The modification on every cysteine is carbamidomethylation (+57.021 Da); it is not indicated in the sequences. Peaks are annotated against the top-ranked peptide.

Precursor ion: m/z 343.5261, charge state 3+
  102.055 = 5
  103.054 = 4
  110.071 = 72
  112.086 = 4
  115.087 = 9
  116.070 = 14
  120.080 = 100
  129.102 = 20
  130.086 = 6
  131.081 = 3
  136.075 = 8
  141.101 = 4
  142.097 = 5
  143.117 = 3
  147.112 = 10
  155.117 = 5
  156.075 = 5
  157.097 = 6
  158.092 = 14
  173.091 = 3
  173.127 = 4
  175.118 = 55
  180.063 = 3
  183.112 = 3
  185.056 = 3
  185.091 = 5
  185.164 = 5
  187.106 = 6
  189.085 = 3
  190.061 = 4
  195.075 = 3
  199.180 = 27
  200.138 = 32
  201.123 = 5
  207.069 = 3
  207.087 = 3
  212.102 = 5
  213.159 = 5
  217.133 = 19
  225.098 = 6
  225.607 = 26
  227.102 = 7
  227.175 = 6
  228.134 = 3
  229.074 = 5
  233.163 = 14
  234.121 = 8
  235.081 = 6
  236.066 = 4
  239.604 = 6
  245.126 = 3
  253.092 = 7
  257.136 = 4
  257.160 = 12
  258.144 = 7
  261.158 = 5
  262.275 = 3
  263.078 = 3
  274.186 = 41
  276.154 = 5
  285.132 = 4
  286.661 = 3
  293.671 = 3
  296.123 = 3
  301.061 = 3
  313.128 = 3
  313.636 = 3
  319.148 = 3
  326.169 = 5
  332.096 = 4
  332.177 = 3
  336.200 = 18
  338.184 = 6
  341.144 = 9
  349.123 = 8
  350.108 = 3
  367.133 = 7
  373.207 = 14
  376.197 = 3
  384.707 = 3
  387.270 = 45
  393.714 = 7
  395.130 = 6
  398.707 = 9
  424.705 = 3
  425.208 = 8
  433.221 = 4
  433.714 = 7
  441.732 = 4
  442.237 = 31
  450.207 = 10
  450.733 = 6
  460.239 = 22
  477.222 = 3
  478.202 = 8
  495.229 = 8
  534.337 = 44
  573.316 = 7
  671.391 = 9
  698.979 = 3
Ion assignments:
* 175.118 = y1 +R
* 274.186 = y2 +V
* 387.270 = y3 +I
* 534.337 = y4 +F
* 671.391 = y5 +H
* 336.200 = y5^2+
* 393.714 = y6^2+ +D
* 450.733 = y7^2+ +N
* 495.229 = b4
* 158.092 = y1-17
* 257.160 = y2-17
* 384.707 = y6-18^2+
* 441.732 = y7-18^2+
* 341.144 = b3-17
* 477.222 = b4-18
* 478.202 = b4-17
* 239.604 = b4-17^2+
* 185.164 = internal IV-28
* 213.159 = internal IV
* 225.098 = internal DH-28
* 233.163 = internal FI-28
* 253.092 = internal DH
* 257.136 = internal HF-28
* 261.158 = internal FI
* 285.132 = internal HF
* 367.133 = internal NDH
* 110.071 = imm(H)
* 112.086 = imm(R-17)
* 120.080 = imm(F)
Sequence: KNDHFIVR 99%
Chemical formula: C46H73N15O12 | Backbone bonds with an ion: 7 of 7 | Protein: AAA family ATPase (DASC09_051780, A0AAV5QSQ0) | Order taken from the database: none

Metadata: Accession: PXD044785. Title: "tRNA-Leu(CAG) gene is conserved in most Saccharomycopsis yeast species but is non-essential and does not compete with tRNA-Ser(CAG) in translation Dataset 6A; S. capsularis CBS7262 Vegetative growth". The material is from Saccharomycopsis capsularis. Sample conditions: strain: CBS7262; material: cells; time: vegetative growth, 3 days; medium: YPD agar. The protease here was trypsin. Spectra were recorded on Q Exactive using HCD fragmentation.